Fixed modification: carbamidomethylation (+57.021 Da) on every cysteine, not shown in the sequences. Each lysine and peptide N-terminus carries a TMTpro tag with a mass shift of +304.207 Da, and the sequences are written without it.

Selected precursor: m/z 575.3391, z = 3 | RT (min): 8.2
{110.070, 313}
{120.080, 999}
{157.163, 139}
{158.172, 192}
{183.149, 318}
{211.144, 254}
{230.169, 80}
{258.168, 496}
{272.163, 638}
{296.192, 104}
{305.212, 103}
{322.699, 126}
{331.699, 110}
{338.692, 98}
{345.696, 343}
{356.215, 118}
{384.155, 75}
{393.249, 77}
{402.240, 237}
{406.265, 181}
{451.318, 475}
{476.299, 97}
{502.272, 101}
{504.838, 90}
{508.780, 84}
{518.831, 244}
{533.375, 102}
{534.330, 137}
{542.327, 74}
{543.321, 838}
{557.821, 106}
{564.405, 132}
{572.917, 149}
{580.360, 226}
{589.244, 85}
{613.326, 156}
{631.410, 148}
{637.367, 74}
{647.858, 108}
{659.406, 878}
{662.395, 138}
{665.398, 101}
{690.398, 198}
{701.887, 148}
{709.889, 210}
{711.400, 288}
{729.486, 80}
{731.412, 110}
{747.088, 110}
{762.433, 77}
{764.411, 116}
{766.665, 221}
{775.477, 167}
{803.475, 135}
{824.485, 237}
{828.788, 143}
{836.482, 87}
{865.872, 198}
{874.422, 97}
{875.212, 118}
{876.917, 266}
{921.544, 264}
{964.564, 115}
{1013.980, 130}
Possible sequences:
- THFLPLMEK, near certain, 99%
Modifications: only the fixed ones; Molecular formula: C68[13C]14H132N14[15N]4O19S; Calculated mass: 1722.9988 Da; Precursor error: -1.9 ppm; Explained intensity: 49%; Protein match: Ryanodine receptor 2 (RYR2, Q92736); Organism: Homo sapiens; Neutral mass: 1722.995 Da
Fragment annotation:
110.070	H immonium
120.080	F immonium
183.149	internal LP-CO
211.144	internal LP
272.163	b2^2
305.212	tag ion
345.696	b3^2
402.240	b4^2
406.265	b1
451.318	y1
543.321	b2
580.360	y2
662.395	a3
690.398	b3
711.400	y3
775.477	a4
803.475	b4
824.485	y4
921.544	y5

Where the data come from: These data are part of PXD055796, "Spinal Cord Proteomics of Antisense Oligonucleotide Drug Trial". Sample from Homo sapiens. Recorded for this sample: run type: fraction series; material: spinal cord tissue; extract: high-pH reversed-phase peptide fraction; fraction: 28. Cleavage enzyme: trypsin. MS2 spectra: HCD, acquired on Orbitrap Astral.